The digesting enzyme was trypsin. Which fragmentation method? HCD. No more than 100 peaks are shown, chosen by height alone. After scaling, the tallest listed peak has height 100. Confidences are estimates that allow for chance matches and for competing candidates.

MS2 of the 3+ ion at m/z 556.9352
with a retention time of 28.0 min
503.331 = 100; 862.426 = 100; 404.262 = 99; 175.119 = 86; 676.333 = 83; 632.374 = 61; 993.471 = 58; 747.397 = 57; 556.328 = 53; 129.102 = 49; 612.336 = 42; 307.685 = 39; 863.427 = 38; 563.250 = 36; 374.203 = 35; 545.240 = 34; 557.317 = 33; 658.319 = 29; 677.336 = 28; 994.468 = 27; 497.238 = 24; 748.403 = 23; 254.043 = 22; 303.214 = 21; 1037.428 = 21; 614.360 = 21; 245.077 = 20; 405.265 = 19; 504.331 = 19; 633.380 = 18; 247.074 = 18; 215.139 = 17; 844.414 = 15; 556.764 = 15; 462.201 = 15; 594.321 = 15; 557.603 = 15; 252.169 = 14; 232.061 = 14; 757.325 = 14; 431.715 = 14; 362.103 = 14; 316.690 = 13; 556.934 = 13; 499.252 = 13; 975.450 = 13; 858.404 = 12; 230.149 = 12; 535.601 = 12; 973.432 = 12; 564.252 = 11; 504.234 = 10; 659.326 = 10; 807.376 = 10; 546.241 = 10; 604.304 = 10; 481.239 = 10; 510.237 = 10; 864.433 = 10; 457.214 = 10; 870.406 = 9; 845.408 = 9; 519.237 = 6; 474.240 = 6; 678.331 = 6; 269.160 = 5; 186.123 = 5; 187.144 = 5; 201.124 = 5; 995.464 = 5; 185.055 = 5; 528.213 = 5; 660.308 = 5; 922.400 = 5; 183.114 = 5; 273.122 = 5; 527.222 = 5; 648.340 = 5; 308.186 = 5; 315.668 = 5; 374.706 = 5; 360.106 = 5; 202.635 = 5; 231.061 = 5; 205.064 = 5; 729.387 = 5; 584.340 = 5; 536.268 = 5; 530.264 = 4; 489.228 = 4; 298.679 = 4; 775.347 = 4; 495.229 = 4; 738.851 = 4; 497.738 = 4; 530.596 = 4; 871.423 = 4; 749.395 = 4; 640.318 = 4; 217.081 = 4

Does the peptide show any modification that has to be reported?
Yes, it carries oxidation on M3.

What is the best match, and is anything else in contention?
{"KGM[+15.9949]ETIMDDEVTKR": "very strong"}

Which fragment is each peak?
175.119 y1
303.214 y2
404.262 y3
202.635 y3^2+
503.331 y4
252.169 y4^2+
632.374 y5
316.690 y5^2+
747.397 y6
374.203 y6^2+
862.426 y7
431.715 y7^2+
993.471 y8
497.238 y8^2+
604.304 y10^2+
495.229 y12^3+
186.123 b2
462.201 b4
563.250 b5
676.333 b6
807.376 b7
922.400 b8
1037.428 b9
614.360 y5-H2O
307.685 y5-H2O^2+
729.387 y6-H2O
844.414 y7-H2O
975.450 y8-H2O
660.308 y11-NH3^2+
269.160 b3-CH4SO
499.252 b5-CH4SO
545.240 b5-H2O
273.122 b5-H2O^2+
612.336 b6-CH4SO
658.319 b6-H2O
858.404 b8-CH4SO
973.432 b9-CH4SO
648.340 a6
535.601 parent-CH4SO^3+
556.934 parent^3+
183.114 VT-H2O internal
187.144 TI-CO internal
201.124 VT internal
205.064 GM[+15.9949] internal
215.139 TI internal
217.081 DE-CO internal
230.149 TK internal
231.061 DD internal
245.077 DE internal
247.074 MD internal
360.106 DDE internal
362.103 MDD internal
308.186 y5-H2O^2+ M+1
374.706 y6^2+ M+1
405.265 y3 M+1
497.738 y8^2+ M+1
504.331 y4 M+1
546.241 b5-H2O M+1
564.252 b5 M+1
633.380 y5 M+1
659.326 b6-H2O M+1
677.336 b6 M+1
748.403 y6 M+1
863.427 y7 M+1
864.433 y7 M+2
994.468 y8 M+1
995.464 y8 M+2